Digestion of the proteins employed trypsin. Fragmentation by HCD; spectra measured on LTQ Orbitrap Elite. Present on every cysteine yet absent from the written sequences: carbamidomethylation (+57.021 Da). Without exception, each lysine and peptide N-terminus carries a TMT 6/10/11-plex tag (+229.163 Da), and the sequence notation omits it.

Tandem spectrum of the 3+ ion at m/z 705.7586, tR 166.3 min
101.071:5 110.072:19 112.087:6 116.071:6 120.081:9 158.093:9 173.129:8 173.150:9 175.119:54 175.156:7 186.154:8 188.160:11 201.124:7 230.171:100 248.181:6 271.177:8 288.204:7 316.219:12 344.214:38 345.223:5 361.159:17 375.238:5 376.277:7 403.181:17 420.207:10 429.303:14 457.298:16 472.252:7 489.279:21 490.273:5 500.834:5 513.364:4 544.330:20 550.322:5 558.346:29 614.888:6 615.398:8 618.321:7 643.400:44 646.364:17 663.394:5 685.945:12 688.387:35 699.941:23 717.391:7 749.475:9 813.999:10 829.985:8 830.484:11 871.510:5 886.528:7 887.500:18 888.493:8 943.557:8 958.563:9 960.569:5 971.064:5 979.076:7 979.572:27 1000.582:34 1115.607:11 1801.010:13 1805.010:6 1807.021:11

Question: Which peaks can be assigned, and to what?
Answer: {"112.09": "imm. R-NH3", "158.09": "y1-NH3", "173.13": "internal LS-CO", "175.12": "y1", "201.12": "internal LS", "230.17": "tag ion", "271.18": "y2-NH3", "288.20": "y2", "316.22": "a1", "344.21": "b1", "375.24": "y3", "429.30": "a2", "457.30": "b2", "472.25": "y4-NH3", "489.28": "y4", "500.83": "b5++", "544.33": "b3", "558.35": "b6++", "614.89": "b7++", "618.32": "y5", "643.40": "b4", "699.94": "b9++", "717.39": "y6", "749.48": "b10++", "814.00": "b11++", "829.99": "y13++", "830.48": "y7", "886.53": "y14++", "887.50": "y8", "1000.58": "y9", "1115.61": "y10"}

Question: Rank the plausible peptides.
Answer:
* NLSVKDLGLVENSIR: confident

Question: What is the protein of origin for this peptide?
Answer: NFX1-type zinc finger-containing protein 1 (Znfx1, Q8R151), residues 1685 to 1699.